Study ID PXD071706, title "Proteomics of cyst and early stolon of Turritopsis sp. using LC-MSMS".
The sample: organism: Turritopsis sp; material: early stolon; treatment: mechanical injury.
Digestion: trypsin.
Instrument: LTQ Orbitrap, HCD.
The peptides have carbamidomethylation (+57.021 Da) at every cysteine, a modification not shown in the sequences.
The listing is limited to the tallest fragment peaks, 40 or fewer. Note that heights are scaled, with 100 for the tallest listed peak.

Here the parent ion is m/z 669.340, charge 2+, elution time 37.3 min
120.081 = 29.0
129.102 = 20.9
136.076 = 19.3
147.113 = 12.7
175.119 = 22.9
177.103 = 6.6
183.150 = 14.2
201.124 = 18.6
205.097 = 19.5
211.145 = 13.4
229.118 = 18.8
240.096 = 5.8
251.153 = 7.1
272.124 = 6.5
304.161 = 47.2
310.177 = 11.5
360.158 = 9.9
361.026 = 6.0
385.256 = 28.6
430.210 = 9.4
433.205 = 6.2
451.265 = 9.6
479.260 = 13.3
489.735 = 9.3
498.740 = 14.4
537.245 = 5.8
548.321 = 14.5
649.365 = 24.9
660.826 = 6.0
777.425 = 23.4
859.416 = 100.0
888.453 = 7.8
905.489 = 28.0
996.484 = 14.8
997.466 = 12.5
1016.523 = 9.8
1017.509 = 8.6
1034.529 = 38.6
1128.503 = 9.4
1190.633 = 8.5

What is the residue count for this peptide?
It has 11 residues.

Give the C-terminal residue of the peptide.
That is arginine (R).

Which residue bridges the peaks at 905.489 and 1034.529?
Between the peaks lies a gap of 129.040, matching glutamate (E), for which the residue mass is 129.043.

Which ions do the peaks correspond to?
y1 175.12, a2 201.12, b2 229.12, internal LH 251.15, y2 304.16, y7²⁺ 430.21, y3 433.21, a4 451.27, b4 479.26, y8-H2O²⁺ 489.74, y8²⁺ 498.74, precursor-NH3²⁺ 660.83, y7 859.42, b8 905.49, y8 996.48, b9-H2O 1016.52, b9 1034.53

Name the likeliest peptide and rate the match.
  DLLHPSLEEER [0.99]

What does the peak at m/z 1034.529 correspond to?
mz=1034.529; ion=b9; description=the first 9 residues (DLLHPSLEE), charge 1+

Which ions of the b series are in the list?
b2, b4, b8 and b9.

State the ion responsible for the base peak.
The ion y7 accounts for m/z 859.416: the last 7 residues (PSLEEER), charge 1+.

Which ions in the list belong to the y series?
y1, y2, y3, y7 and y8.